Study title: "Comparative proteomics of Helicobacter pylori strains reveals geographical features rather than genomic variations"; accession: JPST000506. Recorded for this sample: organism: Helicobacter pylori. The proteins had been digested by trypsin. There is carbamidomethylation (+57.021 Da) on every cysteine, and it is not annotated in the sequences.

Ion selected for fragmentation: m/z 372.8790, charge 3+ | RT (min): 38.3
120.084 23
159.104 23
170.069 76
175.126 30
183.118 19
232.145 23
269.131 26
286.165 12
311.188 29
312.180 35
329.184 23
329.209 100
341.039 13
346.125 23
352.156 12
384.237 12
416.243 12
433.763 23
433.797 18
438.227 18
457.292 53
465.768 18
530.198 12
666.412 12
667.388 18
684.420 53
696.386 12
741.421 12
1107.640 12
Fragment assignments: 175.126 is y1, 232.145 is y2, 286.165 is b2, 311.188 is y3-H2O, 312.180 is y3-NH3, 329.184 is y3, 384.237 is y7-CH4SO²⁺, 416.243 is y7²⁺, 457.292 is y4, 465.768 is y8²⁺, 530.198 is b4-NH3, 667.388 is y6-NH3, 684.420 is y6
Peptide call: WVM[+15.9949]NIKPGR, probability 0.99
Molecular formula: C50H81N15O12S
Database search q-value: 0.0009
Source protein: Large ribosomal subunit protein uL16 (rplP, P56041)
Taxon: Helicobacter pylori
Stretches of unproven order: N4-I5